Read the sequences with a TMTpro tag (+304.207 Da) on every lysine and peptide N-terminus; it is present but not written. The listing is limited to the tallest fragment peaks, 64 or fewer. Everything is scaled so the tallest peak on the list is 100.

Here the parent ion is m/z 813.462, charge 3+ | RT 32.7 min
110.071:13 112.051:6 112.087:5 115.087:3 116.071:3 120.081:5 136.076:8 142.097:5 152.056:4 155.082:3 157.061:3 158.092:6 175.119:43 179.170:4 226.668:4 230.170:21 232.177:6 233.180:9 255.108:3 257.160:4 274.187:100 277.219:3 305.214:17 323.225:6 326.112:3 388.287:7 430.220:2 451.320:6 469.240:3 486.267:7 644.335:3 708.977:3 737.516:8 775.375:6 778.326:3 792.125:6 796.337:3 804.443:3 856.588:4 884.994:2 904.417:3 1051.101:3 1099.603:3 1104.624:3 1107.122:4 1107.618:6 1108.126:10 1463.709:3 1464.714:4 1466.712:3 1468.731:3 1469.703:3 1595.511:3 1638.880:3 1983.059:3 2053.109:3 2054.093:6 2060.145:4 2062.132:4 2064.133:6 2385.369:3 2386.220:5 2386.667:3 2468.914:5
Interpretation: KFAM[Oxidation]KEMGTPDVR, very high, 99%
Modified residues: oxidation on M4
Bond coverage: 7 of 12
Source protein: Large ribosomal subunit protein eL31 (RPL31, P62899)
Residues: 51-63
Protein's organism: Homo sapiens
Neutral mass: 2437.364 Da
Interpreted peaks:
110.071 13 unknown
112.051 6 unknown
112.087 5 imm(R-17)
115.087 3 unknown
116.071 3 unknown
120.081 5 imm(F)
136.076 8 unknown
142.097 5 unknown
152.056 4 unknown
155.082 3 unknown
157.061 3 unknown
158.092 6 y1-17
175.119 43 y1
179.170 4 unknown
226.668 4 unknown
230.170 21 unknown
232.177 6 unknown
233.180 9 unknown
255.108 3 unknown
257.160 4 y2-17
274.187 100 y2
277.219 3 unknown
305.214 17 intact tag
323.225 6 unknown
326.112 3 unknown
388.287 7 unknown
430.220 2 unknown
451.320 6 unknown
469.240 3 y4-17
486.267 7 y4
644.335 3 y6
708.977 3 unknown
737.516 8 b1
775.375 6 y7
778.326 3 unknown
792.125 6 parent-64^3+
796.337 3 unknown
804.443 3 unknown
856.588 4 a2
884.994 2 unknown
904.417 3 y8
1051.101 3 unknown
1099.603 3 unknown
1104.624 3 unknown
1107.122 4 unknown
1107.618 6 unknown
1108.126 10 unknown
1463.709 3 unknown
1464.714 4 unknown
1466.712 3 unknown
1468.731 3 unknown
1469.703 3 unknown
1595.511 3 unknown
1638.880 3 unknown
1983.059 3 unknown
2053.109 3 unknown
2054.093 6 unknown
2060.145 4 unknown
2062.132 4 unknown
2064.133 6 unknown
2385.369 3 unknown
2386.220 5 unknown
2386.667 3 unknown
2468.914 5 unknown

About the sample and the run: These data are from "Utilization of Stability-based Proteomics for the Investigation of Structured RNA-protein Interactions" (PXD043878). The sample analysed here came from Homo sapiens. Recorded for this sample: strain: LNCaP; material: nuclear lysate. Digestion of the proteins employed trypsin. Data were collected with HCD fragmentation on Orbitrap Exploris 480.